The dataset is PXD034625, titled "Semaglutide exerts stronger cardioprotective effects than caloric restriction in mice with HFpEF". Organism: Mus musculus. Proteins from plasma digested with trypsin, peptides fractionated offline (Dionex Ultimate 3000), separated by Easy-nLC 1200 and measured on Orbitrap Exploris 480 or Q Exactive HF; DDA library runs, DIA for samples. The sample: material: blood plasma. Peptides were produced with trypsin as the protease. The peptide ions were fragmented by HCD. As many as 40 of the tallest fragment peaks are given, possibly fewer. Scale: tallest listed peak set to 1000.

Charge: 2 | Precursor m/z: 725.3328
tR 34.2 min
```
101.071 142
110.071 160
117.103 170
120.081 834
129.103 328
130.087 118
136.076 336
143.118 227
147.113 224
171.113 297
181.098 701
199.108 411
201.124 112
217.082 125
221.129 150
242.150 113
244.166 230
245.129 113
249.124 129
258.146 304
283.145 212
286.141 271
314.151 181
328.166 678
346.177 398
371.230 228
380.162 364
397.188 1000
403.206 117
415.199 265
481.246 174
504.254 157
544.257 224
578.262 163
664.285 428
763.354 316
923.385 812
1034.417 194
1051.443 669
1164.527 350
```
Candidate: GN(deam)LLQC(cam)VC(cam)TGNGR
Confidence: fairly confident, 95%
Mods: deamidation on N2, carbamidomethylation on C6 and carbamidomethylation on C8
Molecular formula: C56H96N20O21S2
Precursor error: +0.7 ppm
Share of listed intensity explained: 30%
Neutral mass: 1448.651 Da
Annotation: y8 923.385, y9 1051.443, y6 664.285, y10 1164.527, y7 763.354, a3 258.146, b3 286.141, y9-NH3 1034.417, y5 504.254, Imm-Q 101.071, y4 403.206